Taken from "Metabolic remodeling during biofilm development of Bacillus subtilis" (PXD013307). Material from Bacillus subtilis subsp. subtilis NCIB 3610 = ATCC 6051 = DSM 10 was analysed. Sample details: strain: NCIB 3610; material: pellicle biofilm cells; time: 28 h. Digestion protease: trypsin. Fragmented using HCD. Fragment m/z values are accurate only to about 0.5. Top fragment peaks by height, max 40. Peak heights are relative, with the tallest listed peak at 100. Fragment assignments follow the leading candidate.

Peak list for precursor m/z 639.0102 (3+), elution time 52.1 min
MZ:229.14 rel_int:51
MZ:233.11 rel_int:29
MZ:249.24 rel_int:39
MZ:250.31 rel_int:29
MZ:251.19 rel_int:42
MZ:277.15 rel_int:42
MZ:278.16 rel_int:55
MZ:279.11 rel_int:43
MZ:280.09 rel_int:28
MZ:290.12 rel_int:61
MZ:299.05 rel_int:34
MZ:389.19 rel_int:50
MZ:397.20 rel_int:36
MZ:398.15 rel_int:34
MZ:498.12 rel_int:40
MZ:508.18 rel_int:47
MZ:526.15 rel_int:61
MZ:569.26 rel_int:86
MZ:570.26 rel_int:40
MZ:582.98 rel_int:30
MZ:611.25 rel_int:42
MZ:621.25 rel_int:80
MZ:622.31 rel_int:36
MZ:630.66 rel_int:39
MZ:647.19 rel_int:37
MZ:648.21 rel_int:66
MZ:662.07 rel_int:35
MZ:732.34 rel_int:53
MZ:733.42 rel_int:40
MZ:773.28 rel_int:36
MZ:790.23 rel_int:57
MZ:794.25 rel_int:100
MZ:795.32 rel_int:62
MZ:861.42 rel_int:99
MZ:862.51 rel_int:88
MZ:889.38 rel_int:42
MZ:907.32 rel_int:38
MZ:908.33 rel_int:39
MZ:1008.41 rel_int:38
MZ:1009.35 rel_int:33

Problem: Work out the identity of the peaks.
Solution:
397.20  y3
569.26  b5
570.26  b5+i
647.19  y5
732.34  b6
794.25  y6
795.32  y6+i
861.42  b7
907.32  y7
1008.41  b8

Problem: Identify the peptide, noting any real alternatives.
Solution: RVLEAYEFLFSYHLK, 0.99